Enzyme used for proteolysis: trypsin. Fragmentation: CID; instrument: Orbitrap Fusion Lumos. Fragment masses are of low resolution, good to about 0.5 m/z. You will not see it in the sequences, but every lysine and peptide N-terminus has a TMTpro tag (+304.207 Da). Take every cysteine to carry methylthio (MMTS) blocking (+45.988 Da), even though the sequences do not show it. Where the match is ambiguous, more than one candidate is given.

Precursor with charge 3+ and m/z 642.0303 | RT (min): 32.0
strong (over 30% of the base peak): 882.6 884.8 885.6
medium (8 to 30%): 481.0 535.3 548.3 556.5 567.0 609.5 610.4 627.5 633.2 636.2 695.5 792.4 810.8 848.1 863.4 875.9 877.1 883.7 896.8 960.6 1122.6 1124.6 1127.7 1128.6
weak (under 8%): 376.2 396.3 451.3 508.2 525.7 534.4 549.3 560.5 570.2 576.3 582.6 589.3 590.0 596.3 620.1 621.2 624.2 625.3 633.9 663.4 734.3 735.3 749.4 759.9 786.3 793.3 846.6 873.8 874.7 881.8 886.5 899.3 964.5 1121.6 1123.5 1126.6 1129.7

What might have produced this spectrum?
TEGAEATPGAQKR
Posterior probability: 0.99
Lower-ranked matches: n/a

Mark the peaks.
- 567.0: y8²⁺
- 875.9: b12²⁺
- 636.2: prec-H2O³⁺
- 695.5: y11²⁺
- 481.0: y6²⁺
- 535.3: b2
- 792.4: b5
- 960.6: y6
- 863.4: b6
- 793.3: b5 13C
- 964.5: b7
- 663.4: b4
- 759.9: y12²⁺

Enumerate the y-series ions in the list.
y6, y8, y11 and y12.